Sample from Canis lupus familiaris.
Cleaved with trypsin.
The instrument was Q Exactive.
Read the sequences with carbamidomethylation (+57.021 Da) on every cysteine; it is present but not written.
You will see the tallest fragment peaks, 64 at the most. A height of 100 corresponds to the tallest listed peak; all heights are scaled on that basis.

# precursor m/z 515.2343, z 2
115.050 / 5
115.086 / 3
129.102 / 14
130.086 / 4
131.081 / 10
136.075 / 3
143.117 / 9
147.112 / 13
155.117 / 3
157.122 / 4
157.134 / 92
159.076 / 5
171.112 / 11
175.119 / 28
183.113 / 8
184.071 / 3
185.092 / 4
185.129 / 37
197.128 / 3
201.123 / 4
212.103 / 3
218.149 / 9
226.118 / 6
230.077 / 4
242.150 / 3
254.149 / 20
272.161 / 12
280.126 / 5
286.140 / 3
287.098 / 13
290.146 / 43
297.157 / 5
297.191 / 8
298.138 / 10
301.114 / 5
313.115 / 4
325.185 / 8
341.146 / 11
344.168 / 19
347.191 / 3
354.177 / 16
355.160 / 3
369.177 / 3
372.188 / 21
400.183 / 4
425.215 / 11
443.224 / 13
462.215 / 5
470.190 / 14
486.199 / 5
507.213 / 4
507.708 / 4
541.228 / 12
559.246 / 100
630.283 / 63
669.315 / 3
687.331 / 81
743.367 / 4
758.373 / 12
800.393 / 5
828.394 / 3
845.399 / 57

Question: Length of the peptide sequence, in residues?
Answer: Length: 11 residues.

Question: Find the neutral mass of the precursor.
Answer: (m/z − 1.00728) × 2 = 1028.454 Da.

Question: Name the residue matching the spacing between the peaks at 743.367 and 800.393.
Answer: The residue matching the gap of 57.026 is glycine (G), residue mass 57.021.

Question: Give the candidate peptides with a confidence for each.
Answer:
1. GGDGLAPGDDR - 99%

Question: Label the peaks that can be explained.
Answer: b2 at 115.050; y1 at 175.119; int(APG) at 226.118; b3 at 230.077; int(GLA) at 242.150; y5++ at 280.126; int(DGL) at 286.140; b4 at 287.098; y2 at 290.146; int(APGD) at 341.146; y7++ at 372.188; b5 at 400.183; y5 at 559.246; y6 at 630.283; y7 at 743.367; y8 at 800.393
Probably co-isolated: ALSAPQDEAK (2+, m/z 515.26): y1 at 147.112; b2 at 185.129; y2 at 218.149; b3 at 272.161; y3 at 347.191; y6 at 687.331; y7 at 758.373; y8 at 845.399